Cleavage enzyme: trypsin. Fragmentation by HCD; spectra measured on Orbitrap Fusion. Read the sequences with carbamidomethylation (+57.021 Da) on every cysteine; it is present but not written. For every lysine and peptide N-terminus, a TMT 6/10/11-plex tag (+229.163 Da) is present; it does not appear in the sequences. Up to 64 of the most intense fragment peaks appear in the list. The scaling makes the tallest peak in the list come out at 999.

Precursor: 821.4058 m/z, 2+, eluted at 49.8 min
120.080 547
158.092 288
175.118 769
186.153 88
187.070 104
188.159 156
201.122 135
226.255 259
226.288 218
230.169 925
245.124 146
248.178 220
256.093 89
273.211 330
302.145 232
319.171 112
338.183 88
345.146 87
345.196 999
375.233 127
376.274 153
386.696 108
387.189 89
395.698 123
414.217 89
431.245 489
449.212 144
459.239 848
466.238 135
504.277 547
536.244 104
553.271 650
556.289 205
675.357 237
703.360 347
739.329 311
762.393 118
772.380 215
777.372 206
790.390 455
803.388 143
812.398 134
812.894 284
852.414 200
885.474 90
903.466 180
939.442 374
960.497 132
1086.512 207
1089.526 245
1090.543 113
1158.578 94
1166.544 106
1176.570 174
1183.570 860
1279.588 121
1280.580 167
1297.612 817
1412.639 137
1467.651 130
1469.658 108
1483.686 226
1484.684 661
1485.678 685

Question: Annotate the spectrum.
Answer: imm F 120.080, y1-NH3 158.092, y1 175.118, internal GE 187.070, internal SL 201.122, cleaved tag 230.169, y2-NH3 245.124, y3-NH3 302.145, y3 319.171, b1 345.196, a2 431.245, y4-NH3 449.212, b2 459.239, y4 466.238, y5-NH3 536.244, y5 553.271, b3 556.289, b4 703.360, y7 739.329, a5 762.393, b5-H2O 772.380, b5 790.390, p-H2O²⁺ 812.398, p-NH3²⁺ 812.894, y8 852.414, b6 903.466, y9 939.442, b7 960.497, y10 1086.512, b8 1089.526, y11-NH3 1166.544, b9 1176.570, y11 1183.570, y12-NH3 1280.580, y12 1297.612

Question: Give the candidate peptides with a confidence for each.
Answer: DNPFSLGESFGSR
Confidence: 99%
Alternatives: n/a

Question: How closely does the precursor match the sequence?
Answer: The error is -1.6 ppm, given a calculated m/z of 821.4071.

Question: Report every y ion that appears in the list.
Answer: y1, y3, y4, y5, y7, y8, y9, y10, y11 and y12.

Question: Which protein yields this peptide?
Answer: ADP-ribosylation factor GTPase-activating protein 2 (ARFGAP2, Q8N6H7), residues 360 to 372.